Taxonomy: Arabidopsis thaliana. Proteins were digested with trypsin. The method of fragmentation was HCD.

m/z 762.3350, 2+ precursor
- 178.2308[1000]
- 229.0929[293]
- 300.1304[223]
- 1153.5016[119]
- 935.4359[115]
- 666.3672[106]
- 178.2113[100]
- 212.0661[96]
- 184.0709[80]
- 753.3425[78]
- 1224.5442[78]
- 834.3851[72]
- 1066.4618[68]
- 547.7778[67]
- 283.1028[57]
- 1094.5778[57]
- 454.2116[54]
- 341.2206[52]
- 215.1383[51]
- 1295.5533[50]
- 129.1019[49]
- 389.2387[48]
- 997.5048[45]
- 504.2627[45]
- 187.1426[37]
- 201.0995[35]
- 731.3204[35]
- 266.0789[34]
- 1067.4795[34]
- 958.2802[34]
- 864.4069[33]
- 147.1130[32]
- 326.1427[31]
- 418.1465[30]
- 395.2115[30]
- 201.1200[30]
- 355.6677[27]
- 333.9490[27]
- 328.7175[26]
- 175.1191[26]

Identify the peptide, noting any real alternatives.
{"NNAASMTSNEDLEK": "very high, 99%"}

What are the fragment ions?
* 147.1130 = y1
* 389.2387 = y3
* 504.2627 = y4
* 834.3851 = y7
* 935.4359 = y8
* 1066.4618 = y9
* 1153.5016 = y10
* 1224.5442 = y11
* 229.0929 = b2
* 300.1304 = b3
* 129.1019 = y1-H2O
* 212.0661 = b2-NH3
* 283.1028 = b3-NH3
* 201.0995 = a2

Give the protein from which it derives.
Transcription initiation factor TFIID subunit 4b (TAF4B, F4K4L7), residues 433 to 446; the same sequence is also encoded elsewhere (other genes: 2).

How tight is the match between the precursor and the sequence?
Calculated m/z: 762.3358; error: -1.0 ppm.